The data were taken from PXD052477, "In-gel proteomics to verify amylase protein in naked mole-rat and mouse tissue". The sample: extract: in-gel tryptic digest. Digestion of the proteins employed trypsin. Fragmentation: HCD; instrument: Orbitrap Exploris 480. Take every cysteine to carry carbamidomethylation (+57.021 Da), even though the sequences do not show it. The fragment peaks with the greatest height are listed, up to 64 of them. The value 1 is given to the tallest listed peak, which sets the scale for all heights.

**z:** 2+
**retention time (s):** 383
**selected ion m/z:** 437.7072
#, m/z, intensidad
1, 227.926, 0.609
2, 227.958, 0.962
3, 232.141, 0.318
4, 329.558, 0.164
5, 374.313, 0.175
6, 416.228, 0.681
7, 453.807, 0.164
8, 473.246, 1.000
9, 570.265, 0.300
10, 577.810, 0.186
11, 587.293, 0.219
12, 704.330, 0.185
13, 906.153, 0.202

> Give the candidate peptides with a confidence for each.
EGTNGPSGR
Confidence in the match: 0.99

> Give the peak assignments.
232.141,y2
416.228,y4
473.246,y5
570.265,y6-17
587.293,y6

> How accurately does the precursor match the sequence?
The calculated m/z comes out at 437.7043, for an error of +6.6 ppm.

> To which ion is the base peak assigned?
m/z 473.246 represents y5, namely the last 5 residues (GPSGR), charge 1+.

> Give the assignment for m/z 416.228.
m/z 416.228 is identified as y4, representing the last 4 residues (PSGR), charge 1+.